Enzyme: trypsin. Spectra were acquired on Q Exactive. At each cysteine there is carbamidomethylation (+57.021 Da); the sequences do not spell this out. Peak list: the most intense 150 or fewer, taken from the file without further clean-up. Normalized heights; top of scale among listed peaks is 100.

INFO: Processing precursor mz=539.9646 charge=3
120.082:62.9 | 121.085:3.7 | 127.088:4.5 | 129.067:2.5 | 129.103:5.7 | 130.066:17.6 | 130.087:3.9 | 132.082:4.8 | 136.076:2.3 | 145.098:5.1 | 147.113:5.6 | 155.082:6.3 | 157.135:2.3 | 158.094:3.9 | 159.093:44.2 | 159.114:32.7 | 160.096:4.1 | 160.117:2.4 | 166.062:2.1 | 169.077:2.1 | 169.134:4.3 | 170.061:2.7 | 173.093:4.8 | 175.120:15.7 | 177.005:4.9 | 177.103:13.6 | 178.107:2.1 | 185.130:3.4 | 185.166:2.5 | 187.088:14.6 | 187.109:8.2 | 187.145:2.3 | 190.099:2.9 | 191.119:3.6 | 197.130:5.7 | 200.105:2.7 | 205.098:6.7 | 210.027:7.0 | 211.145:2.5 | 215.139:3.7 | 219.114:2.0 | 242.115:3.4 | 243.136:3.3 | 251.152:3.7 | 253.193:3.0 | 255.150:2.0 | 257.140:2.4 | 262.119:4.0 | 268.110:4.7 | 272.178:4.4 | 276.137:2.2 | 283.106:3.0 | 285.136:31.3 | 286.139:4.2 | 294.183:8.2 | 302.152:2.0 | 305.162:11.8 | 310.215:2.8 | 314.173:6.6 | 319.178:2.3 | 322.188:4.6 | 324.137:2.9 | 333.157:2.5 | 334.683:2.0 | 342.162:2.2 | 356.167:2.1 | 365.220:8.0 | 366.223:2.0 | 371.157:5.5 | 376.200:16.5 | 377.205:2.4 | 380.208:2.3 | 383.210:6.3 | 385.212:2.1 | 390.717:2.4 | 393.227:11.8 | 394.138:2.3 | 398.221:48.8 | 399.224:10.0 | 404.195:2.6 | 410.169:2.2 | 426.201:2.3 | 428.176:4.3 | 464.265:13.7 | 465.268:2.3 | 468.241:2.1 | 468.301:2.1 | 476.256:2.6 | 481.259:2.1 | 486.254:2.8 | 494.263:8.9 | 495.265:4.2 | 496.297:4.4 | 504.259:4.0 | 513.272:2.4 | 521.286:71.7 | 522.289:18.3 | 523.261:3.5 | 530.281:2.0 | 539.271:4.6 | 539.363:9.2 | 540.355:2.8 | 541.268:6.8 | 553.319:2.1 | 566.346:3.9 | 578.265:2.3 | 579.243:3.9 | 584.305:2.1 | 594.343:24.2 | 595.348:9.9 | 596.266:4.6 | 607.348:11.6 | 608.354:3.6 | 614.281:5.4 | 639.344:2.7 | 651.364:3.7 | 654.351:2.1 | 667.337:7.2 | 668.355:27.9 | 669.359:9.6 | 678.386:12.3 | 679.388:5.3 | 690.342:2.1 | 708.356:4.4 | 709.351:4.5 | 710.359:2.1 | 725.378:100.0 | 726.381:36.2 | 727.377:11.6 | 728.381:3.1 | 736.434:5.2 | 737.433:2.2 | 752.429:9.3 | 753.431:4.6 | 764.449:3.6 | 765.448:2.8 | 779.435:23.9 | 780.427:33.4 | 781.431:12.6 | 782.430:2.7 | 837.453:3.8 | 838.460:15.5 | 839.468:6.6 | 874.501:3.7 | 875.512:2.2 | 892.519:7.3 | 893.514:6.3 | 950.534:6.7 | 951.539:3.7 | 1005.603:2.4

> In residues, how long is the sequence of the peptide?
14 residues.

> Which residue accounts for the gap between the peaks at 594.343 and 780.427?
The observed gap, 186.084, agrees with the residue mass of tryptophan (W), 186.079.

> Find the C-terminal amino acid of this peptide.
Residue: arginine (R).

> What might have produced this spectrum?
* FHLPVWLGFGAAFR 99%

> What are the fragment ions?
120.082: Imm-F | 121.085: Imm-F 13C | 129.067: internal GA | 158.094: y1-NH3+ | 159.093: Imm-W | 160.096: Imm-W 13C | 169.134: internal PV-CO | 175.120: y1+ | 177.103: internal GF-CO | 178.107: internal GF-CO 13C | 191.119: internal AF-CO | 197.130: internal PV | 200.105: internal GAA | 205.098: internal GF | 211.145: internal LP | 219.114: internal AF | 251.152: internal HL | 257.140: a2+ | 262.119: internal GFG | 276.137: internal FGA | 285.136: b2+ | 286.139: b2+ 13C | 305.162: y2-NH3+ | 310.215: internal LPV | 322.188: y2+ | 333.157: internal GFGA | 334.683: y6++ | 376.200: y3-NH3+ | 377.205: y3-NH3+ 13C | 380.208: b3-H2O+ | 383.210: internal PVW | 390.717: b6++ | 393.227: y3+ | 398.221: b3+ | 399.224: b3+ 13C | 464.265: y4+ | 465.268: y4+ 13C | 496.297: internal LPVW | 504.259: y5-NH3+ | 521.286: y5+ | 522.289: y5+ 13C | 553.319: internal PVWLG | 566.346: a5+ | 594.343: b5+ | 595.348: b5+ 13C | 668.355: y6+ | 669.359: y6+ 13C | 708.356: y7-NH3+ | 725.378: y7+ | 726.381: y7+ 13C | 752.429: a6+ | 753.431: a6+ 13C | 780.427: b6+ | 781.431: b6+ 13C | 782.430: b6+ 13C2 | 838.460: y8+ | 839.468: y8+ 13C | 950.534: b8+ | 951.539: b8+ 13C

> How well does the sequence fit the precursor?
Error in ppm: +6.4 (calculated m/z 539.9611).

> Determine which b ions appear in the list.
b2, b3, b5, b6 and b8.

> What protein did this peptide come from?
Phosphoenolpyruvate carboxylase 3 (PPC3, Q84VW9), residues 783 to 796 (not unique: other genes encoding it, 1).